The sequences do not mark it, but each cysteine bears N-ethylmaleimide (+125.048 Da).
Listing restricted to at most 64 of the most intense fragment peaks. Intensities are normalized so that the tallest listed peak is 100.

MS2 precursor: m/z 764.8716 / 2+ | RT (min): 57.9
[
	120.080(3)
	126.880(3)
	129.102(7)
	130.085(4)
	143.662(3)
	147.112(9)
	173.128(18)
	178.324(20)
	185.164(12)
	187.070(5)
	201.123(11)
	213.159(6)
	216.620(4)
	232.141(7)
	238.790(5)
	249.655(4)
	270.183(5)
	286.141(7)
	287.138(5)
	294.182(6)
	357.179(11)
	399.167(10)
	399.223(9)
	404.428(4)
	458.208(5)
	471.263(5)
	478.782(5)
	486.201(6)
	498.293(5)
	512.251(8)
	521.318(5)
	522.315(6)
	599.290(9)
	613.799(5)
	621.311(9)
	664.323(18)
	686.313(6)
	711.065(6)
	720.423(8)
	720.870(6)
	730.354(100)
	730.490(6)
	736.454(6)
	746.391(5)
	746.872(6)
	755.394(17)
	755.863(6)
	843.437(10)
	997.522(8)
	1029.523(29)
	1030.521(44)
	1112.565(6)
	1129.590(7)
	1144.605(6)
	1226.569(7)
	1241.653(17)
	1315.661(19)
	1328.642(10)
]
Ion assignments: y2 232.141, y8 730.354, y9 843.437, y10 1029.523, y12(2+) 621.311, y13 1328.642, b2 201.123, b6 686.313, y5-NH3 458.208, a2 173.128, precursor-H2O(2+) 755.863, int. GTGA 287.138, int. PDW 399.167, int. SPDW 486.201, int. PDWI 512.251
Call: TVSPDWIPGTGAN(+0.98)GR
Assignment confidence: fair
Other candidates: none
Precursor neutral mass: 1527.729 Da

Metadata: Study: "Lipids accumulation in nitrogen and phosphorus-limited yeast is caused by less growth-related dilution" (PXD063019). Organisms in this study: Yarrowia lipolytica and Rhodotorula toruloides. Experimental condition: strain: IFO0880; material: cells; method: label-free data-dependent acquisition, Orbitrap Fusion Lumos. Cleaved with trypsin. Which fragmentation method? HCD.